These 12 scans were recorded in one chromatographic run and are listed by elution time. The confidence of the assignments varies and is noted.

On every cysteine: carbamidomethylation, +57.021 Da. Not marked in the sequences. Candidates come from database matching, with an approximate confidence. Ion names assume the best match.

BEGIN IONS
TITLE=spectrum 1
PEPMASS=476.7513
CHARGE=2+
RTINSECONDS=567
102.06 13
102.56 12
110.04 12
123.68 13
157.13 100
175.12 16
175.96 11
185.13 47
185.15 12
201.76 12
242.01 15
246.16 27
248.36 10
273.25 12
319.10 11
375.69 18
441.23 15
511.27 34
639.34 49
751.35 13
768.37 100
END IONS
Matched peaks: 175.12 y1; 246.16 y2; 511.27 y4; 639.34 y5; 768.37 y6; 441.23 y7^2+; 185.13 b2; 751.35 y6-17; 375.69 y6-18^2+; 157.13 a2; 102.06 immonium E
Peptide matches:
#1 ALEQQHAR (high)

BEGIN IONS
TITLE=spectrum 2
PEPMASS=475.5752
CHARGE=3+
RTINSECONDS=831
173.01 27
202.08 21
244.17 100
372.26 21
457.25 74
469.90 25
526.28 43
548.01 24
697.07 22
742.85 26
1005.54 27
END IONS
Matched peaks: 244.17 y2; 372.26 y3; 526.28 y9^2+; 202.08 b2; 469.90 parent-17^3+
Peptide matches:
#1 SNTAHQDDALKPK (fairly high)

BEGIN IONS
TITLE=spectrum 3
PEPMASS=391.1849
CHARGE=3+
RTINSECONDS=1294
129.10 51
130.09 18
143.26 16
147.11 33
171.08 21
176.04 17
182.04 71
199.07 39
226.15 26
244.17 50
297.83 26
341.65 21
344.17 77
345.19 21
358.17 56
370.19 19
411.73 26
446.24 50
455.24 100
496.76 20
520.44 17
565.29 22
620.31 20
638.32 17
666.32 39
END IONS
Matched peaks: none
Peptide matches: unknown

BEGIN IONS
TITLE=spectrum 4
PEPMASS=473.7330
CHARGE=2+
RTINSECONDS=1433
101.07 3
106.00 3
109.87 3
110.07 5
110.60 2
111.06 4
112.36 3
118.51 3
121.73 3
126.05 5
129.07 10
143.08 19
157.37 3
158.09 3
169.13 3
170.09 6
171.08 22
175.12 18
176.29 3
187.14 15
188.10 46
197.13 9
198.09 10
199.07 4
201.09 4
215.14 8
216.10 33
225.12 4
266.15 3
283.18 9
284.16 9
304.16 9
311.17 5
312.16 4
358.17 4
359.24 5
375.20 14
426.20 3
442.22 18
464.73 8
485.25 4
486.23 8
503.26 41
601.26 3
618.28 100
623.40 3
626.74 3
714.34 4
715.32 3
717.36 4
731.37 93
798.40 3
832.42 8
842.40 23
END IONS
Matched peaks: 175.12 y1; 304.16 y2; 375.20 y3; 503.26 y4; 618.28 y5; 731.37 y6; 832.42 y7; 216.10 b2; 158.09 y1-17; 358.17 y3-17; 485.25 y4-18; 486.23 y4-17; 601.26 y5-17; 714.34 y6-17; 198.09 b2-18; 199.07 b2-17; 311.17 b3-18; 426.20 b4-18; 188.10 a2; 464.73 parent-18^2+; 187.14 int TL-28; 197.13 int TL-18; 201.09 int AE; 215.14 int TL; 101.07 immonium Q
Peptide matches:
#1 NTLDQAER (high)

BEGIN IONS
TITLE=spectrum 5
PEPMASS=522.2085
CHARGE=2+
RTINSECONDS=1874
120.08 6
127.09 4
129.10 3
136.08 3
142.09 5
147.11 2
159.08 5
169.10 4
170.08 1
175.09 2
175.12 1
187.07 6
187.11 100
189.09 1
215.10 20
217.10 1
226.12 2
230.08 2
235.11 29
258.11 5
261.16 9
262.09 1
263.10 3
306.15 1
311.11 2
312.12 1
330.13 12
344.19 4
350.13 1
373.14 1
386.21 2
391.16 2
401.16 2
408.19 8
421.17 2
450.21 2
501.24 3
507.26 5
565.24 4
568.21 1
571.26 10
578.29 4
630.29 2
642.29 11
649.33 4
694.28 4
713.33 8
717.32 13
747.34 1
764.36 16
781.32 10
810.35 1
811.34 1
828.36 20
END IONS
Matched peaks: 175.12 y1; 450.21 y3; 565.24 y4; 694.28 y5; 781.32 y6; 391.16 y6^2+; 263.10 b2; 350.13 b3; 386.21 y3-64; 501.24 y4-64; 630.29 y5-64; 717.32 y6-64; 235.11 a2; 120.08 immonium F
Peptide matches:
#1 DFSEDQM[Oxidation]R (medium)
Looks chimeric with: DVDAAYM[Oxidation]NK (2+, m/z 521.73): 147.11 y1; 215.10 b2; 261.16 y2; 330.13 b3; 401.16 b4; 408.19 y3; 571.26 y4; 642.29 y5; 713.33 y6; 828.36 y7

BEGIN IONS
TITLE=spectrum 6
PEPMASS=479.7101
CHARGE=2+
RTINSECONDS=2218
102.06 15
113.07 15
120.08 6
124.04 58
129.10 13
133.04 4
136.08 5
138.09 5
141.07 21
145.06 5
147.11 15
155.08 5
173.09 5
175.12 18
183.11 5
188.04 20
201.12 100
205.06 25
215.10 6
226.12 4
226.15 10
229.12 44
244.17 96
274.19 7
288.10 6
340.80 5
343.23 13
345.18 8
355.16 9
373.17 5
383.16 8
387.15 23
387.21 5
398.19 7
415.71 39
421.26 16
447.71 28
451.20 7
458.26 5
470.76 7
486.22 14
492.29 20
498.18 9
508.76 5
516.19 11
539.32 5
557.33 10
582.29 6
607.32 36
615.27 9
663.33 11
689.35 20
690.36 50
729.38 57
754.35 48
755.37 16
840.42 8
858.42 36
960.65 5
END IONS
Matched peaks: 175.12 y1; 274.19 y2; 421.26 y3; 492.29 y4; 607.32 y5; 754.35 y6; 451.20 y7^2+; 205.06 b2; 690.36 y6-64; 141.07 b2-64; 288.10 b3-64; 447.71 parent-64^2+; 120.08 immonium F
Peptide matches:
#1 GM[Oxidation]M[Oxidation]DAFVR (high)

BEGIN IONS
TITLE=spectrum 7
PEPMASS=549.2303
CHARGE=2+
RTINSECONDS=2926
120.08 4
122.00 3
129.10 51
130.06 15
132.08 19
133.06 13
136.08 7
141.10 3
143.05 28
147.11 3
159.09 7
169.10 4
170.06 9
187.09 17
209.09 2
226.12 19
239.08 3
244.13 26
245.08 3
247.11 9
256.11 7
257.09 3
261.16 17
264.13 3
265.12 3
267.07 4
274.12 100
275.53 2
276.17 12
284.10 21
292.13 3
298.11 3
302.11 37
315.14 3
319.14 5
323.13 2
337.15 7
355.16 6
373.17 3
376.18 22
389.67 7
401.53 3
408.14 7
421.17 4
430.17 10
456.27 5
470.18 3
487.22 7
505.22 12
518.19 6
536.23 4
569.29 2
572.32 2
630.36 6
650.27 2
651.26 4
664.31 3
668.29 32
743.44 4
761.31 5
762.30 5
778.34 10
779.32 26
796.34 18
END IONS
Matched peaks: 133.06 y1; 261.16 y2; 376.18 y3; 505.22 y4; 668.29 y5; 796.34 y6; 302.11 b2; 430.17 b3; 244.13 y2-17; 487.22 y4-18; 650.27 y5-18; 651.26 y5-17; 779.32 y6-17; 389.67 y6-18^2+; 284.10 b2-18; 274.12 a2; 245.08 int ED; 315.14 int WQ; 355.16 int EDK-18; 373.17 int EDK; 408.14 int YED; 421.17 int QYE; 536.23 int YEDK; 136.08 immonium Y; 159.09 immonium W
Peptide matches:
#1 DWQYEDKN (fairly high)

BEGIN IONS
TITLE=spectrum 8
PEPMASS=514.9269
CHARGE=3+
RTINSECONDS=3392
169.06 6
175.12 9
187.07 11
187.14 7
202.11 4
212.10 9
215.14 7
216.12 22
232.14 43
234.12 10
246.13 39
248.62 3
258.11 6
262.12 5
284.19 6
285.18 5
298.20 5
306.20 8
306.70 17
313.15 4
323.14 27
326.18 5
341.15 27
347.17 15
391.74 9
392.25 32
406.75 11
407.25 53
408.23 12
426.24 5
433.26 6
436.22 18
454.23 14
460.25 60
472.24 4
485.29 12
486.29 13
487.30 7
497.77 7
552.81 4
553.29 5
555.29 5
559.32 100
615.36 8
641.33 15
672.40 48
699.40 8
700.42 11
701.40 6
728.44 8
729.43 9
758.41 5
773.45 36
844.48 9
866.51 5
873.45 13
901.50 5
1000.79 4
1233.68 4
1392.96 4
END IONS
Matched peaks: 175.12 y1; 487.30 y4; 615.36 y5; 728.44 y6; 433.26 y7^2+; 497.77 y8^2+; 555.29 y9^2+; 641.33 y11^2+; 262.12 b2; 234.12 a2
Peptide matches:
#1 NFTADEHIQQLAR (fairly high)
Looks chimeric with: EGATLVLDGR (2+, m/z 515.78): 187.07 b2; 232.14 y2; 258.11 b3; 347.17 y3; 460.25 y4; 472.24 b5; 559.32 y5; 672.40 y6; 773.45 y7

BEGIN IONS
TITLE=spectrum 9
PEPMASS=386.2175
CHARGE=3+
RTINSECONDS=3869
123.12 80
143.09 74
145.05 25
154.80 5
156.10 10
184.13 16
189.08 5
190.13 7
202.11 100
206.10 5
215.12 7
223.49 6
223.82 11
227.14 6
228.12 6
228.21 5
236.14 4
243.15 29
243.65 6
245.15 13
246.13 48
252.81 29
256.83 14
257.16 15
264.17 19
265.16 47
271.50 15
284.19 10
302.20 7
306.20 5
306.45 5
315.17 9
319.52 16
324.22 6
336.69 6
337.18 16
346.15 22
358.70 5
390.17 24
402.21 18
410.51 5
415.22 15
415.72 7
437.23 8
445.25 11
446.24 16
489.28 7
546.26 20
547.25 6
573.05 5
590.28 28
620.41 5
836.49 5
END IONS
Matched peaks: none
Peptide matches: no peptide assigned

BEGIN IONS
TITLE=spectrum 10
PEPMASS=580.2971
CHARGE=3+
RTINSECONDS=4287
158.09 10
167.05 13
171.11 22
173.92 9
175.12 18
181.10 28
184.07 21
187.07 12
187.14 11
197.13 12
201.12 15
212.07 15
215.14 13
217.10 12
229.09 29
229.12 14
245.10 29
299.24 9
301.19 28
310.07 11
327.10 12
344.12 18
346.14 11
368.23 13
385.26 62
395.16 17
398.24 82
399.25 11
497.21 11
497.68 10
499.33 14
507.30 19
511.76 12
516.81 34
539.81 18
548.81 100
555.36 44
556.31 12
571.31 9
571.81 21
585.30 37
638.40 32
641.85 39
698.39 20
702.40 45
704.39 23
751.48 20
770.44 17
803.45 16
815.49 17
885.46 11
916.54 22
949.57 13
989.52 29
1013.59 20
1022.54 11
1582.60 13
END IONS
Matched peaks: 301.19 y3; 398.24 y4; 556.31 y6; 770.44 y8; 1022.54 y10; 511.76 y10^2+; 585.30 y11^2+; 641.85 y12^2+; 698.39 y13^2+; 229.09 b2; 344.12 b3; 212.07 b2-17; 327.10 b3-17
Peptide matches:
#1 NNDILFDHTISAPPGK (high)

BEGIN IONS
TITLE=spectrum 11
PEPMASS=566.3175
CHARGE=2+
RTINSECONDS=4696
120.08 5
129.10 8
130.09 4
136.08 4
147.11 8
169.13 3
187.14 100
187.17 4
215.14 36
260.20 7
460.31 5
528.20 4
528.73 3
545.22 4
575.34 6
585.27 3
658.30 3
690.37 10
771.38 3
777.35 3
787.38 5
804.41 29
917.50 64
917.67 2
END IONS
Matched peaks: 147.11 y1; 260.20 y2; 460.31 y4; 575.34 y5; 690.37 y6; 804.41 y7; 917.50 y8; 215.14 b2; 129.10 y1-18; 130.09 y1-17; 787.38 y7-17; 187.14 a2
Peptide matches:
#1 TLLNDDSLLK (high)

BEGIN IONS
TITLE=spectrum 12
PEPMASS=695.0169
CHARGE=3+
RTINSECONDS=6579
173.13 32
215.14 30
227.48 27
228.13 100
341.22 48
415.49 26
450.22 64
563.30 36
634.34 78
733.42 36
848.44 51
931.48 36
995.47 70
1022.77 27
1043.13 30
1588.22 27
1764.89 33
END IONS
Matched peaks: 450.22 y4; 563.30 y5; 634.34 y6; 848.44 y8; 995.47 y9; 228.13 b2; 341.22 b3; 931.48 y9-64
Peptide matches:
#1 LNLFQSINSAM[Oxidation]DVALSTDK (fairly high)

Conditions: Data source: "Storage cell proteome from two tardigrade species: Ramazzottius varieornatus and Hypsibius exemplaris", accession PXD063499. The study covers Ramazzottius varieornatus and Hypsibius exemplaris. Two tardigrade species with different desiccation tolerance were compared by proteomics of their isolated storage cells, aiming to identify protein differences that could explain the tolerance disparity. Storage cells were isolated from starved adult animals of each species. Peptides were generated by digestion with trypsin. How were the spectra acquired? On Orbitrap Exploris 480, using HCD.